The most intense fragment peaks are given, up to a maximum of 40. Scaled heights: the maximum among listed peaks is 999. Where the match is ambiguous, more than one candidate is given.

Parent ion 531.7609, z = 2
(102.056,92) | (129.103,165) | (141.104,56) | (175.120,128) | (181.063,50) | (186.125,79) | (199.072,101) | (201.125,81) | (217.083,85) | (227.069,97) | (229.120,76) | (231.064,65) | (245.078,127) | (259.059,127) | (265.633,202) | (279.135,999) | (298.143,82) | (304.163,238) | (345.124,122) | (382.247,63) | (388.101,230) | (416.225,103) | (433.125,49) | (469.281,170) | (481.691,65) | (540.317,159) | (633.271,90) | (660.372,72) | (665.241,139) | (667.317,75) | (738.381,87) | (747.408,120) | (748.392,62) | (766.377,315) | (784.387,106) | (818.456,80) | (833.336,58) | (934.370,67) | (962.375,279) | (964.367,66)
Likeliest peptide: EDASGKPVPY (probable, 85%)
Molecular formula: C47H71N11O17
Monoisotopic mass: 1061.5029 Da
Cleavage: one end was not made by the enzyme
Stretches of unproven order: E1-D2, G5-V8, P9-Y10
Fragment assignments:
279.14 → y2
766.38 → b8-H2O
245.08 → b2
747.41 → y7
784.39 → b8
227.07 → b2-H2O
102.06 → a1
217.08 → a2
660.37 → y6
382.25 → internal GKPV

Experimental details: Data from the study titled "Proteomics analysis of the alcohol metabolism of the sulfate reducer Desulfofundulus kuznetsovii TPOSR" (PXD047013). Sample organism: Desulfofundulus sp. TPOSR. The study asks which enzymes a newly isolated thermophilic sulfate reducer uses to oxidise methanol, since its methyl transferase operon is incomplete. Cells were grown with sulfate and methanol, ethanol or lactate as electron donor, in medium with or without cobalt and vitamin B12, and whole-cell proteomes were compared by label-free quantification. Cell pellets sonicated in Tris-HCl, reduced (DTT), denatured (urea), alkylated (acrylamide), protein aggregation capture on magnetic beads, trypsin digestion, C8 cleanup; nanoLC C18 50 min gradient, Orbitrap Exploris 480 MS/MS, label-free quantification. Experimental condition: strain: TPOSR (DSM 110707); genome: GCF_011393055.1; material: cells; treatment: methanol (20 mM) as electron donor; time: mid-exponential phase. Enzyme: trypsin. Measured on Orbitrap Exploris 480 (HCD).